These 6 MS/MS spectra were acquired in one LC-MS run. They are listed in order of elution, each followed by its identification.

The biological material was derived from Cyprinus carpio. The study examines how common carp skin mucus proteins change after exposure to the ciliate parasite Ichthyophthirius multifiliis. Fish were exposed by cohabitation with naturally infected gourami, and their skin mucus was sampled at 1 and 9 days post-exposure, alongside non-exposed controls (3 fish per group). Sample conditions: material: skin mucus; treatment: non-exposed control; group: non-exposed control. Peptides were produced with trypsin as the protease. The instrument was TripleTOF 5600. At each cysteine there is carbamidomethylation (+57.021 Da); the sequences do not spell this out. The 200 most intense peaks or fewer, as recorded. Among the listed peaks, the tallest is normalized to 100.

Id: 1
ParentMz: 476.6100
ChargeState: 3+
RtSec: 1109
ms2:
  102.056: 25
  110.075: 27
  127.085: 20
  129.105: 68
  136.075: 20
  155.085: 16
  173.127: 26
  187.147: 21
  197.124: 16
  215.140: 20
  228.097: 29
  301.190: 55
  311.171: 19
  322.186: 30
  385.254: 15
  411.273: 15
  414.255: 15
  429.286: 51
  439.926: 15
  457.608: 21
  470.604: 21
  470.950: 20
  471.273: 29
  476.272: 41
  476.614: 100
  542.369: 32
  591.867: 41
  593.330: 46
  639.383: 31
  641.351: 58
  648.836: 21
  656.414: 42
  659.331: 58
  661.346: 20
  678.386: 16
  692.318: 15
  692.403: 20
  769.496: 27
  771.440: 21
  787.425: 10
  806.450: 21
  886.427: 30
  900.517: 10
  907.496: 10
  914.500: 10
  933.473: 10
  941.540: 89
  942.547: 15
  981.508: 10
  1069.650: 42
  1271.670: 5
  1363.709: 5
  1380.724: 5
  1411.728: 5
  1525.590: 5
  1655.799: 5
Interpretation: GSTLKGDLNLKGPK
Est. probability: 99%
Explained peaks:
301.190 → y3
429.286 → y4
542.369 → y5
656.414 → y6
769.496 → y7
385.254 → y7^2+
941.540 → y9
471.273 → y9^2+
1069.650 → y10
591.867 → y11^2+
457.608 → y13^3+
659.331 → b7
641.351 → b13^2+
411.273 → y4-H2O
639.383 → y6-NH3
228.097 → b3-H2O
470.604 → precursor-H2O^3+
476.614 → precursor^3+
187.147 → int TL-CO
215.140 → int TL
942.547 → y9 13C

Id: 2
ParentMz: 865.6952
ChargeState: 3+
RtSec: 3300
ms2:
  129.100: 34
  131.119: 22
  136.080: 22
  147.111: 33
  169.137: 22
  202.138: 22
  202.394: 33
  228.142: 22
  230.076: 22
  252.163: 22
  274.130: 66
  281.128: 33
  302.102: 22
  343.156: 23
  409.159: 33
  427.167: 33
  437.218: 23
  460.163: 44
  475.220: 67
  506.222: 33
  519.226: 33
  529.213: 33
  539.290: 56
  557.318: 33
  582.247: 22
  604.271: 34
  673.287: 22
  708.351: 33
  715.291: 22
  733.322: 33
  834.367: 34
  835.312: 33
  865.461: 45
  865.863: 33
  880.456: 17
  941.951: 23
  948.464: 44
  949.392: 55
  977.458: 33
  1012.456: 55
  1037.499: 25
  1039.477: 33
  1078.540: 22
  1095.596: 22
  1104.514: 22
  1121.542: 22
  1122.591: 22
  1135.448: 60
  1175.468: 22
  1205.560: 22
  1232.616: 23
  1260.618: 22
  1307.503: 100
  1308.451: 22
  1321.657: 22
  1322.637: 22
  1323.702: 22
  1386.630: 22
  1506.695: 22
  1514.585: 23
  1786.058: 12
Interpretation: DNLTLWTSDNQGDGEDTEEGREN
Est. probability: 90%
Explained peaks:
475.220 → y4
604.271 → y5
733.322 → y6
834.367 → y7
949.392 → y8
1135.448 → y10
1307.503 → y12
230.076 → b2
343.156 → b3
715.291 → y6-H2O
539.290 → b5-H2O
302.102 → int DGE

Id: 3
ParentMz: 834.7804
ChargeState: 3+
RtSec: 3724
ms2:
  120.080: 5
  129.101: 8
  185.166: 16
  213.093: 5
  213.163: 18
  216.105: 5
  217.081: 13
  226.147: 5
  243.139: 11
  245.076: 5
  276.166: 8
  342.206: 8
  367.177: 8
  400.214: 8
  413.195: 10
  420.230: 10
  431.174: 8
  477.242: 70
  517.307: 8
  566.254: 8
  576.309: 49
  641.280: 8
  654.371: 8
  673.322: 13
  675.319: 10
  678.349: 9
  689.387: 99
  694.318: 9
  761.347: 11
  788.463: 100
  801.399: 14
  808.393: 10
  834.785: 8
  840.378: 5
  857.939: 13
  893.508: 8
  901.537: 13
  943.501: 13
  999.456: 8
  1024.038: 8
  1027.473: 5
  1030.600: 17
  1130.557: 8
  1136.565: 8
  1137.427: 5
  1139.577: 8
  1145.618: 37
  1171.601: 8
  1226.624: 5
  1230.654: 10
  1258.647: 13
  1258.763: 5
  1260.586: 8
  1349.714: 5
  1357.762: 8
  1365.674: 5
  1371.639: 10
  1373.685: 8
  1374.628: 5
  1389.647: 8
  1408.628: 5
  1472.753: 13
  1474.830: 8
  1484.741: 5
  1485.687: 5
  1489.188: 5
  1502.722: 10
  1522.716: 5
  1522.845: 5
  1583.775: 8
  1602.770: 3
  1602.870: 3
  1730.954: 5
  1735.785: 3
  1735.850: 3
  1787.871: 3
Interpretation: VLEDSDLKKTDIDEIVLVGGSTR
Est. probability: 99%
Explained peaks:
276.166 → y2
477.242 → y5
576.309 → y6
689.387 → y7
788.463 → y8
901.537 → y9
1030.600 → y10
1145.618 → y11
1602.870 → y15
1730.954 → y16
213.163 → b2
342.206 → b3
1472.753 → b13
801.399 → b14^2+
857.939 → b15^2+
641.280 → b6-H2O
1226.624 → b11-H2O
1583.775 → b14-H2O
185.166 → a2
834.785 → precursor^3+
217.081 → int TD
245.076 → int ED

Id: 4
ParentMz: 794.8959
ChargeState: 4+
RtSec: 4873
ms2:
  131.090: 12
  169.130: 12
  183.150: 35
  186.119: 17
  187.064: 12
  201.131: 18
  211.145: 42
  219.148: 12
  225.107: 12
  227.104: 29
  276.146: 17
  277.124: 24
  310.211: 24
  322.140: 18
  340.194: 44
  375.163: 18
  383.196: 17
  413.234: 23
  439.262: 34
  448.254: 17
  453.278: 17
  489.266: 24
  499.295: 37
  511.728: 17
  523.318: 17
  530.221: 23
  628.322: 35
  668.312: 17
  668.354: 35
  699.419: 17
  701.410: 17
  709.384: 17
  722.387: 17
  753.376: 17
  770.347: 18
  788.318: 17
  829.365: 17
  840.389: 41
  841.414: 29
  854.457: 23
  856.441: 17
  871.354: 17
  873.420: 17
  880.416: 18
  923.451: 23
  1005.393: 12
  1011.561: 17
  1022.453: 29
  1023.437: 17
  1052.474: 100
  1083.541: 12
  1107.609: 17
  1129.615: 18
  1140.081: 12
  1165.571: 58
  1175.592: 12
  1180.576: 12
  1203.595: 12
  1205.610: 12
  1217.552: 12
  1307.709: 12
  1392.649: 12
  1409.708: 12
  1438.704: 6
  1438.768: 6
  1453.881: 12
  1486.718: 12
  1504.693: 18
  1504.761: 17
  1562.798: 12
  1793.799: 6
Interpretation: YASICQQNGLVPIVEPEILPDGDHDLQR
Est. probability: 90%
Explained peaks:
668.354 → y5
840.389 → y7
1052.474 → y9
1165.571 → y10
1504.761 → y13
322.140 → b3
1022.453 → b9
383.196 → y6-H2O^2+
1486.718 → y13-H2O
1005.393 → b9-NH3
1217.552 → b11-NH3
439.262 → int PIVE
453.278 → int PEIL

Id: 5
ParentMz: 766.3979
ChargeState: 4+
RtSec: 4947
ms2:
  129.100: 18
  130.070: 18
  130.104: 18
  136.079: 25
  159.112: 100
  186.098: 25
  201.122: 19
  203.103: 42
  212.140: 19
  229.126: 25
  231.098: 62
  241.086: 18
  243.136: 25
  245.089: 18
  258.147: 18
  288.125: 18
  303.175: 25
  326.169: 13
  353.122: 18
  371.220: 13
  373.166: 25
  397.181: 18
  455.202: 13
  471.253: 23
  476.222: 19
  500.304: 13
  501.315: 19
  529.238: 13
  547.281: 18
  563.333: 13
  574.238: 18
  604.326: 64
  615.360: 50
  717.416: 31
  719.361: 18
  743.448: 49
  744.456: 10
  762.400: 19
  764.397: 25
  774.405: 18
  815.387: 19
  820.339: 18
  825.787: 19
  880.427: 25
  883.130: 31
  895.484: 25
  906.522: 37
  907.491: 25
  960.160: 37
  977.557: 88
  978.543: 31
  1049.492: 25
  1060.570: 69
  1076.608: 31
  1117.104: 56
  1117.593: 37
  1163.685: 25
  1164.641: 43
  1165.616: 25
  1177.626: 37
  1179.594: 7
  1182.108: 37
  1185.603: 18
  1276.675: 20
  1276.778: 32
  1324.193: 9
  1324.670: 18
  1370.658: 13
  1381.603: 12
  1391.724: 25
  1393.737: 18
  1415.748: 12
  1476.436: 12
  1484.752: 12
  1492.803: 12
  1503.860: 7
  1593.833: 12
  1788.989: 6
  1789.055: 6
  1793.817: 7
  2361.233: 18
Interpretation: SVTEGDIELSNEERNLLSVAYKNVVGAR
Est. probability: 90%
Explained peaks:
303.175 → y3
501.315 → y5
615.360 → y6
743.448 → y7
906.522 → y8
977.557 → y9
1076.608 → y10
1503.860 → y14
1788.989 → y16
2361.233 → y21
229.126 → y2-NH3
159.112 → a2
529.238 → int NEER
136.079 → immonium Y
744.456 → y7 13C

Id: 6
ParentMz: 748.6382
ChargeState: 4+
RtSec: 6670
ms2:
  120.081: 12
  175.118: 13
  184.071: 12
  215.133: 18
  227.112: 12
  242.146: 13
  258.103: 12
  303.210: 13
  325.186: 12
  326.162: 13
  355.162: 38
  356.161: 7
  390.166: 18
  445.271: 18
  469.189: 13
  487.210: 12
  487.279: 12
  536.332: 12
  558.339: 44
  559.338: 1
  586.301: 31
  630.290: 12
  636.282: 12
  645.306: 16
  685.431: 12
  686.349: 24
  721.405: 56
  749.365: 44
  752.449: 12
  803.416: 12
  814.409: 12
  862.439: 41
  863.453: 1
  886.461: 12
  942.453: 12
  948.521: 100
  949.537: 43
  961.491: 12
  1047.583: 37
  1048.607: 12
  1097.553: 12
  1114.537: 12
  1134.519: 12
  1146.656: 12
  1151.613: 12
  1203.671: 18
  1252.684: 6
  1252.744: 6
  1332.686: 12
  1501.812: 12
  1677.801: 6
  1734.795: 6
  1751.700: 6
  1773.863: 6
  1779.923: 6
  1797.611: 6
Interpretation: LM[+15.9949]EPVYLVEIQCPEQVVGGIYGVLNR
Est. probability: 90%
Explained peaks:
175.118 → y1
558.339 → y5
721.405 → y6
948.521 → y9
1047.583 → y10
1146.656 → y11
390.166 → b3
586.301 → b5
862.439 → b7
961.491 → b8
886.461 → y16-NH3^2+
355.162 → int PEQ
559.338 → y5 13C